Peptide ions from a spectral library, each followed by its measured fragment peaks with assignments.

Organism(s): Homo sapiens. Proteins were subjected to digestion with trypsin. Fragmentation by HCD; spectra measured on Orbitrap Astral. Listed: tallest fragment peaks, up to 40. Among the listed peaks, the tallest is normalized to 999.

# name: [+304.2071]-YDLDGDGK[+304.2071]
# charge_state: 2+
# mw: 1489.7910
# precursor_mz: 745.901
MZ,INTENSITY,annotation
110.071,372,
112.087,183,
175.118,287,
179.171,143,
230.170,372,
233.181,248,
291.118,212,
305.214,406,tag ion
389.176,142,
440.280,472,a1
449.195,165,
451.324,457,y1
468.277,463,b1
491.281,177,
508.340,999,y2
522.462,284,
529.282,256,
583.303,450,b2
587.787,140,
603.315,172,
668.390,222,a3
680.391,728,y4
696.388,150,b3
711.322,190,
712.332,331,
723.873,158,
804.661,183,
811.418,817,b4
859.397,355,
908.499,308,y6
935.766,177,
961.448,342,
983.462,351,b6
1023.526,183,y7
1186.586,270,
1311.659,185,
1329.668,439,
1330.677,604,
1334.671,202,
1336.688,332,
$$$$
Estimated probability: 99%

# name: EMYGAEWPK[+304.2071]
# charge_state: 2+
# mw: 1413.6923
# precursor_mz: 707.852
MZ,INTENSITY,annotation
110.072,74,
115.086,115,
120.081,87,
136.075,390,Imm-Y
159.091,116,Imm-W
175.118,124,
185.093,113,
198.076,53,
199.079,69,
201.086,70,internal-AE
221.092,75,internal-YG
233.095,171,a2
258.110,73,internal-GAE
261.089,107,b2
286.101,50,
292.127,66,internal-YGA
305.213,94,tag ion
316.128,105,internal-EW
378.146,61,
388.288,138,
405.316,56,
416.190,59,
451.322,273,y1
463.164,170,b4-H2O
480.256,75,
481.177,68,b4
548.371,999,y2
552.211,60,b5
565.794,53,
592.291,57,
593.328,53,
598.631,83,
663.245,89,b6-H2O
673.849,66,
681.358,109,
701.679,93,
734.450,98,y3
767.408,59,
874.457,60,
965.939,78,
$$$$
Estimated probability: 99%

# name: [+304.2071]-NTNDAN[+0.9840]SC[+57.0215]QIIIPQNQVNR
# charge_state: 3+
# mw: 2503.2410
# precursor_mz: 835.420
MZ,INTENSITY,annotation
175.119,125,y1
178.063,115,
199.180,84,
203.067,66,internal-N[+0.9840]S
226.119,92,internal-PQ
289.099,87,internal-C[+57.0215]Q
308.672,112,
357.183,82,
366.677,107,
375.191,135,
388.230,75,y3
402.197,69,
410.707,199,
428.225,169,y7^2
468.222,151,internal-PQNQ
539.291,73,
630.337,76,y5
663.421,95,
698.357,76,
749.376,176,b4
792.465,73,
814.729,92,
818.453,81,
820.414,166,b5
855.443,999,y7
881.440,70,
935.432,249,b6
968.524,287,y8
1004.469,80,b7-H2O
1005.439,142,b7-NH3
1016.191,83,
1022.469,200,b7
1062.143,71,
1081.607,272,y9
1182.501,75,b8
1194.694,111,y10
1310.557,108,b9
1508.697,101,
1512.710,69,
1514.706,117,
$$$$
Estimated probability: 99%

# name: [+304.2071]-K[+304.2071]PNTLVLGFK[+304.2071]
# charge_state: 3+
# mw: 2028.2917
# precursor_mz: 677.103
MZ,INTENSITY,annotation
110.071,431,
136.075,488,
286.138,282,
355.267,352,
369.259,301,b1^2
388.229,431,
425.733,552,
433.274,340,
451.320,748,y1
488.753,954,
497.282,272,
511.332,272,
517.837,419,
525.330,559,b4^2
537.357,302,
546.306,315,
559.860,295,
567.873,999,
577.383,417,
581.380,304,
581.872,752,b5^2
598.395,373,y2
617.416,424,
624.028,621,
631.405,904,b6^2
636.362,332,
655.407,938,y3
693.686,490,
707.408,357,
708.888,411,
768.492,851,y4
872.477,468,
915.450,498,
934.846,347,
935.076,429,
937.584,310,
1088.118,481,
1155.612,490,
1261.827,325,b6
1449.208,681,
$$$$
Estimated probability: 99%